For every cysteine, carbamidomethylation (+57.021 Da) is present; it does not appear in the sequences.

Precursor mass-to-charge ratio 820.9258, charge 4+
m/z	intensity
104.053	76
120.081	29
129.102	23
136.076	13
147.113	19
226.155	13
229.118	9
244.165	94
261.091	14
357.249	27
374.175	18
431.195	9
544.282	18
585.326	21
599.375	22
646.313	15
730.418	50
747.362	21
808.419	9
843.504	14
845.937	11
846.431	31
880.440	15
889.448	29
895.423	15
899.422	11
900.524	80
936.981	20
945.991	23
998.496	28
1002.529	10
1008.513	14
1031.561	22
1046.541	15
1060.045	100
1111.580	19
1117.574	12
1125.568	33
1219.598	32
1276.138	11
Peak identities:
m/z 104.053: immonium M
m/z 129.102: y1-H2O
m/z 147.113: y1
m/z 226.155: y2-H2O
m/z 229.118: internal-EV
m/z 244.165: y2
m/z 261.091: internal-ME
m/z 357.249: y3
m/z 374.175: internal-LME
m/z 431.195: internal-GLME
m/z 585.326: b5
m/z 599.375: y5
m/z 730.418: y6
m/z 843.504: y7
m/z 845.937: b15++
m/z 889.448: b16++
m/z 899.422: b8
m/z 900.524: y8
m/z 936.981: b17-H2O++
m/z 945.991: b17++
m/z 998.496: b9
m/z 1002.529: b18++
m/z 1031.561: y9
m/z 1060.045: b19++
m/z 1111.580: b10
m/z 1125.568: b20++
m/z 1219.598: b22++
m/z 1276.138: b23++
Candidate: KLEVDGPCVIISNHQSILDMMGLMEILPK
Est. probability: 99%
Mods: only the fixed ones | Chemical formula: C143H242N36O43S4 | Calculated mass: 3279.6739 Da | Share of listed intensity explained: 80% | Bonds covered: 17 of 28 | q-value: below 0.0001

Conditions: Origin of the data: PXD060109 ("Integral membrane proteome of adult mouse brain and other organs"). The biological source of the sample is Mus musculus. The sample: genotype: wild type; material: intestine; extract: integral membrane fraction (carbonate-extracted); time: adult. Peptides were generated by digestion with trypsin.